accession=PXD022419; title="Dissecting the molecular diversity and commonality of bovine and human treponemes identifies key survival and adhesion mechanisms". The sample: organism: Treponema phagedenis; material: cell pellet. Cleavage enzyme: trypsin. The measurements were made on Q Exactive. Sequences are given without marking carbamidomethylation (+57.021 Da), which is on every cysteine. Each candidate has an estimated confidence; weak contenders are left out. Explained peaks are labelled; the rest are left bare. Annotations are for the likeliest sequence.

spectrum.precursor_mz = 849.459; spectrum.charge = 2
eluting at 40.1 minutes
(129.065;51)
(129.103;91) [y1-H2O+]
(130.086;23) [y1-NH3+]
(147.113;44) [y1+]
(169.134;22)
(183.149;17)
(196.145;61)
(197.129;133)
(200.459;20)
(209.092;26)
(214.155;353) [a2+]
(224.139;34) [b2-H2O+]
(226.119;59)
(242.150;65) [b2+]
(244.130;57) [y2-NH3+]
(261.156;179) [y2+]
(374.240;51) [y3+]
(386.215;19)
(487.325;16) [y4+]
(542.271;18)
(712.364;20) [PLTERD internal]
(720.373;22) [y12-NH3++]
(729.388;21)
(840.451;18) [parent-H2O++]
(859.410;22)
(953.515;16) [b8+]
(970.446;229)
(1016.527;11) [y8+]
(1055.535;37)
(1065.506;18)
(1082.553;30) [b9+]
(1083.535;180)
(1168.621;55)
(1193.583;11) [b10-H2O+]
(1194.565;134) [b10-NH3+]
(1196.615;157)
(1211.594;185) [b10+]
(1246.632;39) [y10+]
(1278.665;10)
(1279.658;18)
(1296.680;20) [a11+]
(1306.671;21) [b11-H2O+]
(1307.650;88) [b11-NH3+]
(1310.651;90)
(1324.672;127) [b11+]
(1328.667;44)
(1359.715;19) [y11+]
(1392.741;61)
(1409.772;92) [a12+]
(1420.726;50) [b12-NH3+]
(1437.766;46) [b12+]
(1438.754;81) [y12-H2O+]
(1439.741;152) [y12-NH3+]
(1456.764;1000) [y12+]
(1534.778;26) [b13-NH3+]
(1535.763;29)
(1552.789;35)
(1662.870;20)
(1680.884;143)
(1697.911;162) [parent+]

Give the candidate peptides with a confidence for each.
QIPLTERDEEIINK - 0.99

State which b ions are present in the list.
b2, b8, b9, b10, b11 and b12.

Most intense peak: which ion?
What appears at m/z 1456.764 is y12+, namely the last 12 residues (PLTERDEEIINK), charge 1+.

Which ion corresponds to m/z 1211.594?
Peak m/z 1211.594 -> b10+: the first 10 residues (QIPLTERDEE), charge 1+.